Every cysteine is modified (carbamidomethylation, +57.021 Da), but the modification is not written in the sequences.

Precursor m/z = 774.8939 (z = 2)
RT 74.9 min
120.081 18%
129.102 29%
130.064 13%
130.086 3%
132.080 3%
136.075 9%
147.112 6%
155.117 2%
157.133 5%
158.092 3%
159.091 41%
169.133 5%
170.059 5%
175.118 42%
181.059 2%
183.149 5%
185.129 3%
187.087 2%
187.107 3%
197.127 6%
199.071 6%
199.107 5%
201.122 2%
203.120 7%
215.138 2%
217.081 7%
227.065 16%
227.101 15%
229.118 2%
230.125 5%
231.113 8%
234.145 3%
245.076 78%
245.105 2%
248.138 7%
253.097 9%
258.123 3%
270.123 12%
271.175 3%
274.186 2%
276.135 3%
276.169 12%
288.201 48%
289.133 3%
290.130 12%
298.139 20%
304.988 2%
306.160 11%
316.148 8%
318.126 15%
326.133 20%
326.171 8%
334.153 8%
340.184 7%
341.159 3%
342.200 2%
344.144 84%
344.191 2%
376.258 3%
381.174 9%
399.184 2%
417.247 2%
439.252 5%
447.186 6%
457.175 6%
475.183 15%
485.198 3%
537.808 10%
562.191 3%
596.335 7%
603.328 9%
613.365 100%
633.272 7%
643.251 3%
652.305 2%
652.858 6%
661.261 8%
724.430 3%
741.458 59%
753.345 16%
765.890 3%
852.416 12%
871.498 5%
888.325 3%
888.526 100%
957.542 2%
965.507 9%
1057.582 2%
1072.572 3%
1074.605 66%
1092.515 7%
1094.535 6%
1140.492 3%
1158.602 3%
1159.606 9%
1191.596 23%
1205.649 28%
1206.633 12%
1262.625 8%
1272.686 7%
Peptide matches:
  EDVMWFKPVELR (99%)
Elemental formula: C72H109N17O19S; Precursor error: -4.8 ppm; Bond coverage: 9 of 11; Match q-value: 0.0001; Precursor neutral mass: 1547.773 Da
Peaks accounted for:
mz,ion
120.08,Imm-F
158.09,y1-NH3
159.09,Imm-W
169.13,PV-CO internal
175.12,y1
197.13,PV internal
201.12,VE-CO internal
217.08,a2
227.07,b2-H2O
229.12,VE internal
245.08,b2
271.18,y2-NH3
276.17,FK internal
288.20,y2
290.13,MW-CO internal
306.16,WF-CO internal
316.15,a3
318.13,MW internal
326.13,b3-H2O
326.17,PVE internal
334.15,WF internal
342.20,VEL internal
344.14,b3
417.25,y3
439.25,PVEL internal
447.19,a4
457.18,b4-H2O
475.18,b4
537.81,y8++
596.34,y5-NH3
603.33,y9++
613.37,y5
633.27,a5
643.25,b5-H2O
652.86,y10++
661.26,b5
724.43,y6-NH3
741.46,y6
765.89,precursor-H2O++
871.50,y7-NH3
888.53,y7
1057.58,y8-NH3
1074.61,y8
1205.65,y9
Probably mixed in: WTAPELVTSFQDR/2 at m/z 775.38, with y5 652.31, y6 753.35, y7 852.42, y8 965.51, y10 1191.60, y11 1262.63

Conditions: Organism of origin: Mus musculus. Proteomic profiling of mouse male germ cells isolated at nine sub-stages of spermatogenesis, from spermatogonia through meiosis to round spermatids. Each sample's peptides were split into five high-pH fractions and each fraction was analysed three times. Conditions of this sample: material: male germ cells; fraction: fraction 3. The proteins had been digested by trypsin. MS2 spectra: HCD, acquired on Q Exactive HF.